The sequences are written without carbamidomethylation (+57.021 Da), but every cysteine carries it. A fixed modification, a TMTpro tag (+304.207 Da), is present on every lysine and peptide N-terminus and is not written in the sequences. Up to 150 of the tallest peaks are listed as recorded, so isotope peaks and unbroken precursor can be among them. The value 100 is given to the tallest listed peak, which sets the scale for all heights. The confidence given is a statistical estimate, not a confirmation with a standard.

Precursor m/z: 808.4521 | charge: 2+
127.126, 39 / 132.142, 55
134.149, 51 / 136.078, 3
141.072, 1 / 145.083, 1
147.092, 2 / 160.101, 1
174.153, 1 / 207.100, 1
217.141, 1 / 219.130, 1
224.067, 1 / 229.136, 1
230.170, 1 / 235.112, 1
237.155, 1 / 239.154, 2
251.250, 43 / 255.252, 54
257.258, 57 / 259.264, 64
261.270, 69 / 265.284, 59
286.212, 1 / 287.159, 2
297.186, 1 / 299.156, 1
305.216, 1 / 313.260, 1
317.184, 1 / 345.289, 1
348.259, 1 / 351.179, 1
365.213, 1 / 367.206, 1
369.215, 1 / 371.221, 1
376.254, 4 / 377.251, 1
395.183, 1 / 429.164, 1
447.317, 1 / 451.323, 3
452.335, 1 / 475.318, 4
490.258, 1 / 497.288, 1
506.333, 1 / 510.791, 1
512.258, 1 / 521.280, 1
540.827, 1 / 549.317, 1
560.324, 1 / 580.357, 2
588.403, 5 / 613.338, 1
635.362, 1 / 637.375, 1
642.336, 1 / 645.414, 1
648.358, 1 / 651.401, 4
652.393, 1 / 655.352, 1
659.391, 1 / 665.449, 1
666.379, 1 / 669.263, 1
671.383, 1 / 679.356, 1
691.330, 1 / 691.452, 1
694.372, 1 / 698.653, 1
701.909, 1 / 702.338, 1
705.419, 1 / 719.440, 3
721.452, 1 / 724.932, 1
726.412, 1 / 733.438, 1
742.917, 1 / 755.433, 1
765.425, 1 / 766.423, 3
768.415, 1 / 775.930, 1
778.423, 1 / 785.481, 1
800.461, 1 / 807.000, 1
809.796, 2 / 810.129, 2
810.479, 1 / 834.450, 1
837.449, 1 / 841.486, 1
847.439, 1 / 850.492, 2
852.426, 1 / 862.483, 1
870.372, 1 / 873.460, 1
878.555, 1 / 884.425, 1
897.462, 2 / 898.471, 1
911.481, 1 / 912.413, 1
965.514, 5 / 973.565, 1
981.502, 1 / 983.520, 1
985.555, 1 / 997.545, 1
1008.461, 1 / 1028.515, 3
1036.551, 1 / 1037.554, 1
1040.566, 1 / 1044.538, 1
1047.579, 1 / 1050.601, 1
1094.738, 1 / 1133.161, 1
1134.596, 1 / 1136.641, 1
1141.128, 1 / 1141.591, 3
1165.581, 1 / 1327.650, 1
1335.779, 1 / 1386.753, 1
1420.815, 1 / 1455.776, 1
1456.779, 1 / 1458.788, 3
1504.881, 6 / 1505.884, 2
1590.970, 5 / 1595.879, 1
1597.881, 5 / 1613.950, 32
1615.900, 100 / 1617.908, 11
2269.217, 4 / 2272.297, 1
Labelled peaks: 451.323 -> y1, 580.357 -> y2, 651.401 -> y3, 766.423 -> y4, 897.462 -> y5, 1028.515 -> y6, 1141.591 -> y7, 376.254 -> b1, 475.318 -> b2, 588.403 -> b3, 719.440 -> b4, 850.492 -> b5, 965.514 -> b6, 1036.551 -> b7, 1165.581 -> b8, 348.259 -> a1, 447.317 -> a2, 691.452 -> a4, 1615.900 -> parent, 305.216 -> whole tag, 127.126 -> reporter, 132.142 -> reporter, 134.149 -> reporter, 898.471 -> y5 isotope, 1037.554 -> b7 isotope
Top candidate: AVLMMDAEK, probability 90%
Chemical formula: C58[13C]14H124N12[15N]4O20S2
Calculated mass: 1614.8970 Da
Bond coverage: 8 of 8
Order not shown by the fragments: none

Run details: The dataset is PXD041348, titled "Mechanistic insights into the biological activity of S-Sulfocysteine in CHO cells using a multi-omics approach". This one is from Cricetulus griseus. Conditions of this sample: run type: fraction series; strain: CHO-K1 GS; material: cells; extract: tryptic peptides, high pH reversed-phase fraction; fraction: fraction 3. Proteolysis: trypsin. Instrument = timsTOF Pro.